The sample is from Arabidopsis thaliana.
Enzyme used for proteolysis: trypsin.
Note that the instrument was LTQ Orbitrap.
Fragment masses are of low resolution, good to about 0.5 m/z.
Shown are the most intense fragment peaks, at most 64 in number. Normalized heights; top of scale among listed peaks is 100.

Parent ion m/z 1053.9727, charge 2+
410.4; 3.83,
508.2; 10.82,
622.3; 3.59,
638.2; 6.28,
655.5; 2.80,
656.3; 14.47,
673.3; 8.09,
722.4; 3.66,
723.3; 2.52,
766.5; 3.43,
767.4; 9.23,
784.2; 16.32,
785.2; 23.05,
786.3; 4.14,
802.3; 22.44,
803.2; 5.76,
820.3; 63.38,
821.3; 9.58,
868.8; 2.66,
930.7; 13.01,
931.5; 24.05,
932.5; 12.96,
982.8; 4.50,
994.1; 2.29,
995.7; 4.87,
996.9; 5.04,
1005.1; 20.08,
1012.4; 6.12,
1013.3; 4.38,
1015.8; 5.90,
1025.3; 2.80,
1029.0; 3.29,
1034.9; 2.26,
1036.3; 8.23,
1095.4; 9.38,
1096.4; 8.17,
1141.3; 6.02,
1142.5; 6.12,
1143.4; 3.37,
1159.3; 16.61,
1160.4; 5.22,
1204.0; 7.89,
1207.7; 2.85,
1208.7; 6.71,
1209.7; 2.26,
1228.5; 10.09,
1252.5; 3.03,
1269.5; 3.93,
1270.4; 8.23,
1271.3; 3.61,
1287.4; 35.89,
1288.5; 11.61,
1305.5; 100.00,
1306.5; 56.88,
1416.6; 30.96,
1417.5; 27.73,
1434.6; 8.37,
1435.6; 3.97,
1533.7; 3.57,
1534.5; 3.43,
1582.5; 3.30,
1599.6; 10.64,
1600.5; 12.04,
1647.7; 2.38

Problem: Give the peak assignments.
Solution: 1305.5 [y11] | 820.3 [y7] | 1306.5 [y11 isotope] | 1287.4 [b12] | 1416.6 [y12-18] | 1417.5 [y12-18 isotope] | 785.2 [b8-17] | 802.3 [b8] | 1005.1 [p-98^2] | 1159.3 [b11] | 784.2 [b8-18] | 656.3 [b7-17] | 1600.5 [b15 isotope] | 1288.5 [b12 isotope] | 508.2 [y4] | 1599.6 [b15] | 821.3 [y7 isotope] | 1095.4 [y9] | 767.4 [y13^2] | 1434.6 [y12] | 1270.4 [b12-17] | 1096.4 [y9 isotope] | 673.3 [b7] | 1012.4 [b10] | 1142.5 [b11-17] | 1141.3 [b11-18] | 1160.4 [b11 isotope] | 1013.3 [b10 isotope] | 786.3 [b8-17 isotope] | 1269.5 [b12-18] | 410.4 [y4-98] | 722.4 [y7-98] | 1271.3 [b12-17 isotope] | 622.3 [y5] | 1533.7 [y13] | 1534.5 [y13 isotope] | 1143.4 [b11-17 isotope] | 1582.5 [b15-17] | 1207.7 [y11-98] | 1025.3 [y18^2] | 1647.7 [y14]

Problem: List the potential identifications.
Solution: {"GADSENVEPLFQPTNPS[+79.9663]PK": "almost certain"}

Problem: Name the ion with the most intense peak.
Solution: The signal at m/z 1305.5 corresponds to y11, namely the last 11 residues (PLFQPTNPSPK), charge 1+.

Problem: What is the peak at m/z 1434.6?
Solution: You are looking at y12 at m/z 1434.6, which corresponds to the last 12 residues (EPLFQPTNPSPK), charge 1+.